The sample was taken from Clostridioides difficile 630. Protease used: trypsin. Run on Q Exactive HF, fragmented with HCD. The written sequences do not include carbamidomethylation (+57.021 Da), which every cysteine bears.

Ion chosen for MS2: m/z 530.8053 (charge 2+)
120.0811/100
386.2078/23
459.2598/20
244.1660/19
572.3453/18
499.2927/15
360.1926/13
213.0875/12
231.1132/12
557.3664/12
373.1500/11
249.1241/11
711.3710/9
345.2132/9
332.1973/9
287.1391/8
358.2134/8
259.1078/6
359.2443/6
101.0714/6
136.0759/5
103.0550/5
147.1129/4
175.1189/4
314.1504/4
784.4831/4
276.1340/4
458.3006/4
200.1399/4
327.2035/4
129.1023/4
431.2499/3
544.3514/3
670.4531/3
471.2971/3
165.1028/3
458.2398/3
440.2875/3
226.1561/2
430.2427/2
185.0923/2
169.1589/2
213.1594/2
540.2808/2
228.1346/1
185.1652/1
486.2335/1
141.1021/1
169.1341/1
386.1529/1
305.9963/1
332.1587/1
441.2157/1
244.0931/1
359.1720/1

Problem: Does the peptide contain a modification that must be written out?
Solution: None.

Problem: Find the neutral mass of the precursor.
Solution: With 1.00728 as the proton mass, (m/z − 1.00728) × 2 = 1059.596 Da.

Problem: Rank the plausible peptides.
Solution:
  EFNIVITPK | firm, 99%

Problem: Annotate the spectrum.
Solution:
  120.0811 imm F
  244.1660 y2
  557.3664 y5
  373.1500 b3-H2O
  249.1241 a2
  345.2132 y3
  259.1078 b2-H2O
  147.1129 y1
  458.3006 y4
  200.1399 NI-CO internal
  327.2035 y3-H2O
  129.1023 y1-H2O
  670.4531 y6
  440.2875 y4-H2O
  226.1561 y2-H2O
  213.1594 IV internal
  228.1346 NI internal
  185.1652 IV-CO internal
  486.2335 b4-H2O

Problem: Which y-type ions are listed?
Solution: y1, y2, y3, y4, y5 and y6.

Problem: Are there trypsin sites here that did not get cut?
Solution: Missed cleavages: none.

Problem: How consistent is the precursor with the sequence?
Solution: The expected m/z is 530.8055, making the error -0.4 ppm.